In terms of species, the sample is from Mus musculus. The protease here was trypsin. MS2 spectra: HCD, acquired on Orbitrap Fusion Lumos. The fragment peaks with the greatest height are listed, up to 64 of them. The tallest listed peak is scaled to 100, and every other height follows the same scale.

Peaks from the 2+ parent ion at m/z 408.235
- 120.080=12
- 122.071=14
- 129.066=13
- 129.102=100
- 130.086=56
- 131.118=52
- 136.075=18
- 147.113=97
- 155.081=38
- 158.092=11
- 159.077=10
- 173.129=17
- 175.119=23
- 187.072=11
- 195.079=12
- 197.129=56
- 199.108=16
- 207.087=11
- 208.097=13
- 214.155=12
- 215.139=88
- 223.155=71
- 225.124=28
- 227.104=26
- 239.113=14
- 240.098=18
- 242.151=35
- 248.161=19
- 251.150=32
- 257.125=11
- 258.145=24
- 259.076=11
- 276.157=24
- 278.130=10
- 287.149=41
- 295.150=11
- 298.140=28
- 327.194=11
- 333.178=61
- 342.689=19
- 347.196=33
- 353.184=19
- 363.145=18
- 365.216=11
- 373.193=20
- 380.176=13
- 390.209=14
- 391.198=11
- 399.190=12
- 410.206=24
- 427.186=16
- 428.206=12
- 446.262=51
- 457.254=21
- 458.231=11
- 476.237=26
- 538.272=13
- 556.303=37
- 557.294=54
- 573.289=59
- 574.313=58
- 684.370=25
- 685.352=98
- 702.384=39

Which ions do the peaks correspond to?
129.102 (y1-H2O); 685.352 (y6-NH3); 147.113 (y1); 333.178 (y3); 130.086 (y1-NH3); 557.294 (y5-NH3); 446.262 (y4); 702.384 (y6); 242.151 (b2); 225.124 (b2-NH3); 684.370 (y6-H2O); 258.145 (y2-H2O); 276.157 (y2); 342.689 (y6-H2O²⁺); 353.184 (b3-NH3); 214.155 (a2)

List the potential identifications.
LQQLGEK (0.99)

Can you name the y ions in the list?
y1, y2, y3, y4 and y6.